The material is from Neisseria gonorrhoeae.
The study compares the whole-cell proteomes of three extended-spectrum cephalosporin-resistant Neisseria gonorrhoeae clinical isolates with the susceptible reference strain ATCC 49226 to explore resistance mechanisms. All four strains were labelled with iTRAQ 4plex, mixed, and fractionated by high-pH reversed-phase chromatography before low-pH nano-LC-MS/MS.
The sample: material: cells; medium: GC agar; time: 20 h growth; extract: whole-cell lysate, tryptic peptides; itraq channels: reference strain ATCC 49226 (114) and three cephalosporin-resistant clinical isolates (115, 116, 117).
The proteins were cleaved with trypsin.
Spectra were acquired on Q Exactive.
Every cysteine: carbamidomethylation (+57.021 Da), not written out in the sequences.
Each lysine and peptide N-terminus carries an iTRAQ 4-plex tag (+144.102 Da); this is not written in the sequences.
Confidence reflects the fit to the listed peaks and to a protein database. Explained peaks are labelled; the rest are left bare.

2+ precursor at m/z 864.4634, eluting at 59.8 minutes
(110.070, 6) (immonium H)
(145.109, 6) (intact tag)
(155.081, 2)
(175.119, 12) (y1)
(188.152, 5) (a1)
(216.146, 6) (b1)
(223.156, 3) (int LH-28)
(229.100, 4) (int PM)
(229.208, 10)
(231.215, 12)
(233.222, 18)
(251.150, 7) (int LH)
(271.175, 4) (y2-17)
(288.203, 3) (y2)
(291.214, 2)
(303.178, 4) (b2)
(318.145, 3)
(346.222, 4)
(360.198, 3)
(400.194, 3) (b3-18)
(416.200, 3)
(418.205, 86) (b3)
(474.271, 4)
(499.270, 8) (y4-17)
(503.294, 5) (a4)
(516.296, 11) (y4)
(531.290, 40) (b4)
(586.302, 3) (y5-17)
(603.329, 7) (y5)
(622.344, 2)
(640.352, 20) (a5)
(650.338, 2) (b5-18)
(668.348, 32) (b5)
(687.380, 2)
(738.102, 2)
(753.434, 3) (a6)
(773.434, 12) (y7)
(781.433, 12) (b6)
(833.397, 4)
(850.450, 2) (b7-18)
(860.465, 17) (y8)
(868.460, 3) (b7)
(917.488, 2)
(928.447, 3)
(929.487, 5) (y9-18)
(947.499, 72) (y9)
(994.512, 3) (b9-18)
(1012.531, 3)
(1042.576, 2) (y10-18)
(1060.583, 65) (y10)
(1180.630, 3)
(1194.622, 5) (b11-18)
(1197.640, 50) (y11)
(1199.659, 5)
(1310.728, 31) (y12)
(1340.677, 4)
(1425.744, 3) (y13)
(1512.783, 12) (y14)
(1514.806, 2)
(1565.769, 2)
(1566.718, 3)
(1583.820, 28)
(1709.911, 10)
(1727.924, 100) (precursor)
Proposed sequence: ASDLHLSSGISPMIR
Posterior probability: 99%
Modifications: only the fixed ones | Formula: C71[13C]3H126N21[15N]O23S | Calculated mass: 1726.9158 Da | Precursor mass error: -2.0 ppm | Matched intensity: 83% | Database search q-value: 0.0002 | Source protein: Twitching motility/pilus retraction protein (pilT_5, A0A378W2J3) | Order taken from the database: G9-I10, P12-M13